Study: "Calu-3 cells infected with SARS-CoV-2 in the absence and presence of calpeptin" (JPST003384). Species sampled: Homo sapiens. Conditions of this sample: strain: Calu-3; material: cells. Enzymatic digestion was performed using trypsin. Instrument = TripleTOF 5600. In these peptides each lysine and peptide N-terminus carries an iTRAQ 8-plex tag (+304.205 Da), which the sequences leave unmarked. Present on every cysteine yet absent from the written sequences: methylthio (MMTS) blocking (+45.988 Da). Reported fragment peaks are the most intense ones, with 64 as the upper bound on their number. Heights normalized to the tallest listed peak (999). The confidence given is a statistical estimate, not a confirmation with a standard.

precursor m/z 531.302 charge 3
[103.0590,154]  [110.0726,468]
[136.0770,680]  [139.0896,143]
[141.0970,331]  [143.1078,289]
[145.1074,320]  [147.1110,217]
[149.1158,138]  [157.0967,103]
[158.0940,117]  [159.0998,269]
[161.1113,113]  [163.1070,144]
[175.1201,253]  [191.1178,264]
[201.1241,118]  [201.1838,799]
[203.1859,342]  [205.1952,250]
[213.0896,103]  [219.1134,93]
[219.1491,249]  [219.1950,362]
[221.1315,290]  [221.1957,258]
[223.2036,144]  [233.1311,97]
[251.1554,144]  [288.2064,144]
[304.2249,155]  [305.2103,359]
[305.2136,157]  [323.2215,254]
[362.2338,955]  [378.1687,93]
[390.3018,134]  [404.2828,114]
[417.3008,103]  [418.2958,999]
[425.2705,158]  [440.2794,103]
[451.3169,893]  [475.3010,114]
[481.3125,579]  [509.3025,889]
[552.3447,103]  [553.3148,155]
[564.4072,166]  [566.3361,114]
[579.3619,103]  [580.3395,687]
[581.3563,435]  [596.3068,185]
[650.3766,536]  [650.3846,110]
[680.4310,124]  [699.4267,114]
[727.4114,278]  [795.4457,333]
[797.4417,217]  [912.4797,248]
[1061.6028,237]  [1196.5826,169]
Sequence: LYVDFPQHLR (99%)
Calculated mass: 1590.8825 Da | Share of listed intensity explained: 29% | Bond coverage: 8 of 9 | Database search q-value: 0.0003 | From protein: Signal transducer and activator of transcription 6 (STAT6, P42226) | Position in protein: 18-27 | Neutral mass: 1590.884 Da | Order taken from the database: Q7-H8
Identified fragments:
[103.0590,154][?]  [110.0726,468][immonium H]
[136.0770,680][immonium Y]  [139.0896,143][?]
[141.0970,331][?]  [143.1078,289][?]
[145.1074,320][?]  [147.1110,217][?]
[149.1158,138][?]  [157.0967,103][?]
[158.0940,117][y1-17]  [159.0998,269][?]
[161.1113,113][?]  [163.1070,144][?]
[175.1201,253][y1]  [191.1178,264][?]
[201.1241,118][?]  [201.1838,799][?]
[203.1859,342][?]  [205.1952,250][?]
[213.0896,103][?]  [219.1134,93][?]
[219.1491,249][?]  [219.1950,362][?]
[221.1315,290][?]  [221.1957,258][?]
[223.2036,144][?]  [233.1311,97][?]
[251.1554,144][?]  [288.2064,144][y2]
[304.2249,155][?]  [305.2103,359][?]
[305.2136,157][tag ion]  [323.2215,254][?]
[362.2338,955][?]  [378.1687,93][internal-YVD]
[390.3018,134][a1]  [404.2828,114][?]
[417.3008,103][?]  [418.2958,999][b1]
[425.2705,158][?]  [440.2794,103][?]
[451.3169,893][?]  [475.3010,114][?]
[481.3125,579][?]  [509.3025,889][?]
[552.3447,103][?]  [553.3148,155][y4]
[564.4072,166][?]  [566.3361,114][?]
[579.3619,103][?]  [580.3395,687][?]
[581.3563,435][b2]  [596.3068,185][?]
[650.3766,536][y5]  [650.3846,110][?]
[680.4310,124][b3]  [699.4267,114][?]
[727.4114,278][?]  [795.4457,333][b4]
[797.4417,217][y6]  [912.4797,248][y7]
[1061.6028,237][?]  [1196.5826,169][?]